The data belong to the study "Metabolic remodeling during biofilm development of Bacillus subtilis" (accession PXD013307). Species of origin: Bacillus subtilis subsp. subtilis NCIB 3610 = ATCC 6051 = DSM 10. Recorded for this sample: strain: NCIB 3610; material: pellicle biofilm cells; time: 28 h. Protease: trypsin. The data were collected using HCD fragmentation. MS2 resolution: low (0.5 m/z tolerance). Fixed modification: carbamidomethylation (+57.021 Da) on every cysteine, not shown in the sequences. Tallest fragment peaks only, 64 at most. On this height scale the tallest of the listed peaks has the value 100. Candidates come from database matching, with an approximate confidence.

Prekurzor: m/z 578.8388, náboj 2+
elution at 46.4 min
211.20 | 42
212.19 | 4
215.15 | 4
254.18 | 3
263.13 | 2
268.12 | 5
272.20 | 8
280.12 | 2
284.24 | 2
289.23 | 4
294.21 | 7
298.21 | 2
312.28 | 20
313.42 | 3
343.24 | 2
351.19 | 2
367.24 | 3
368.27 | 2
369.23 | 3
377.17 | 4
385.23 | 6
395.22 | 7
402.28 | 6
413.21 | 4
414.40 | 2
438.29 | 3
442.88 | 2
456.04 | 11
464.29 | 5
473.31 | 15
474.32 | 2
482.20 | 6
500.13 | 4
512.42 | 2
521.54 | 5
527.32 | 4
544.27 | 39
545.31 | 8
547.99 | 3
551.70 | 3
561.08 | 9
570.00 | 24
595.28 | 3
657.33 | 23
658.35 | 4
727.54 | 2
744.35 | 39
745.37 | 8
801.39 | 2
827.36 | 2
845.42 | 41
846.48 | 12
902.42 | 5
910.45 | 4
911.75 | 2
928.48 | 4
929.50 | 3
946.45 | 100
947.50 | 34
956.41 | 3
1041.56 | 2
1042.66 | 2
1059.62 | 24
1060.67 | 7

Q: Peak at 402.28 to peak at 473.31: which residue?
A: Measured gap 71.03 versus residue mass 71.04: a match to alanine (A).

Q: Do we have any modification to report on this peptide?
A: Modifications to report: none.

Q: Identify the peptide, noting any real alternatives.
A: PLTTSIAALNR
Probability correct: 0.99

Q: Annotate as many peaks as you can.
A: 211.20 = b2 | 272.20 = y2-NH3 | 284.24 = a3 | 289.23 = y2 | 294.21 = b3-H2O | 312.28 = b3 | 395.22 = b4-H2O | 402.28 = y3 | 413.21 = b4 | 456.04 = y4-NH3 | 473.31 = y4 | 474.32 = y4 M+1 | 482.20 = b5-H2O | 500.13 = b5 | 527.32 = y5-NH3 | 544.27 = y5 | 545.31 = y5 M+1 | 570.00 = parent-H2O²⁺ | 595.28 = b6-H2O | 657.33 = y6 | 658.35 = y6 M+1 | 744.35 = y7 | 745.37 = y7 M+1 | 827.36 = y8-H2O | 845.42 = y8 | 846.48 = y8 M+1 | 928.48 = y9-H2O | 946.45 = y9 | 947.50 = y9 M+1 | 1041.56 = y10-H2O | 1059.62 = y10 | 1060.67 = y10 M+1

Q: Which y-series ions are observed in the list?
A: y2, y3, y4, y5, y6, y7, y8, y9 and y10.

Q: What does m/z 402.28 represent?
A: m/z 402.28: y3, the last 3 residues (LNR), charge 1+.

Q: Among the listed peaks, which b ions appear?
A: b2, b3, b4 and b5.